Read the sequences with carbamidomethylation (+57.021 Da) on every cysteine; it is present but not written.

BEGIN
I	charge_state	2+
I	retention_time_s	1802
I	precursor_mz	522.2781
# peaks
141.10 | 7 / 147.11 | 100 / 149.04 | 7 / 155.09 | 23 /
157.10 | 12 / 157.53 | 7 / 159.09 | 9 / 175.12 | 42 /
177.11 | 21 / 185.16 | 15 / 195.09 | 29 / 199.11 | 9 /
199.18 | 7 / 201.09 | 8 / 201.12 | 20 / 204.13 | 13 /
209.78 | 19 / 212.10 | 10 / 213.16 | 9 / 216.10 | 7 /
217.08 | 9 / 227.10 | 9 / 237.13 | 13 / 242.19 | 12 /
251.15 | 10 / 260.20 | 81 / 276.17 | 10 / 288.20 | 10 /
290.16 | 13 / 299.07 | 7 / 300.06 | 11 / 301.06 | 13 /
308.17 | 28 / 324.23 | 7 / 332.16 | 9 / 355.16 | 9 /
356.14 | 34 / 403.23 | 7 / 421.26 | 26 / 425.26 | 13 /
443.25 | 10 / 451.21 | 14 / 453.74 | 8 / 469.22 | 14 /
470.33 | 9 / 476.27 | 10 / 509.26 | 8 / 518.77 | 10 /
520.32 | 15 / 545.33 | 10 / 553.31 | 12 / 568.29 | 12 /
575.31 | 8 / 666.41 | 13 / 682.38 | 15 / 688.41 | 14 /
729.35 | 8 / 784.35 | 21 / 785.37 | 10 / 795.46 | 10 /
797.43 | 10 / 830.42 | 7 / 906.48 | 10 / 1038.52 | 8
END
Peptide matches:
  HW[Dioxidation]LVTDIK, probability 90%
Modifications: dioxidation on W2
Elemental formula: C48H74N12O14
Calculated monoisotopic mass: 1042.5447 Da
Precursor error: -3.0 ppm
Cleavages seen: 6 of 7
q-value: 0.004
From protein: Phosphatidylethanolamine-binding protein 4 (PEBP4, Q96S96)
Protein positions: 112-119
Neutral mass: 1042.542 Da
Order not fixed by the main ion series: T5-D6
Explained peaks: y1 = 147.11; y2 = 260.20; y4 = 476.27; y6 = 688.41; y7 = 906.48; b2 = 356.14; b3 = 469.22; b4 = 568.29; b6 = 784.35; y2-H2O = 242.19; b3-H2O = 451.21; immonium W = 159.09

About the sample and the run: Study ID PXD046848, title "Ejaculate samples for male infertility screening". Sample species: Homo sapiens. Recorded for this sample: material: whole ejaculate; clinical group: healthy normozoospermic fertile. The sample was digested using trypsin. Acquisition was done on Q Exactive HF.